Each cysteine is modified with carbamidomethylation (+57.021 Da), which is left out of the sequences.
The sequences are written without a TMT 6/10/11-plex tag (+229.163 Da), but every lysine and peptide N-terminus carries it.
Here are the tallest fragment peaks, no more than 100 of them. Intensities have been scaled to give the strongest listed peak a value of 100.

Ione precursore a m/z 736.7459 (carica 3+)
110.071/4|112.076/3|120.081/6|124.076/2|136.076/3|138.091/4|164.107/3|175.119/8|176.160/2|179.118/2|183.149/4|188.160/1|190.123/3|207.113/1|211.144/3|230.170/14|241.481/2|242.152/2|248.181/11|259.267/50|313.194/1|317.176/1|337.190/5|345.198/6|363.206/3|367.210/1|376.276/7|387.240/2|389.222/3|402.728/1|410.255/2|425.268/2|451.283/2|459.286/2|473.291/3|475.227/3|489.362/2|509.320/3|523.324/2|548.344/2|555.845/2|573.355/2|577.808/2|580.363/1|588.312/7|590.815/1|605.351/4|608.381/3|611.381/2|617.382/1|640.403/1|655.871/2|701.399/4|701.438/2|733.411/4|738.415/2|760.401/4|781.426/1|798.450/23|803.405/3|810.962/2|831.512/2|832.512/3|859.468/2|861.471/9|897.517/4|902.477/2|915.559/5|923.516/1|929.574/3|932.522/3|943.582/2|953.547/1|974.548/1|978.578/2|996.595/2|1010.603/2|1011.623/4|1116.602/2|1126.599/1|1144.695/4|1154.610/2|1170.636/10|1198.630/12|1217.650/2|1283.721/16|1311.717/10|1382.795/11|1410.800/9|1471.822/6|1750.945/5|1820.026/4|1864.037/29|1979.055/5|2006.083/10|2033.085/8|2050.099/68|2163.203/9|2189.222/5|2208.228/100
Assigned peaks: -
Proposed peptide: no confident match

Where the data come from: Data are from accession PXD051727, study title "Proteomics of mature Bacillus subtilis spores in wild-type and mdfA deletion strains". Species of origin: Bacillus subtilis PY79. Conditions of this sample: strain: PY79; material: mature spores; extract: high pH reversed-phase peptide fraction; fraction: 7. Enzyme used for proteolysis: trypsin. MS/MS acquired on Orbitrap Fusion.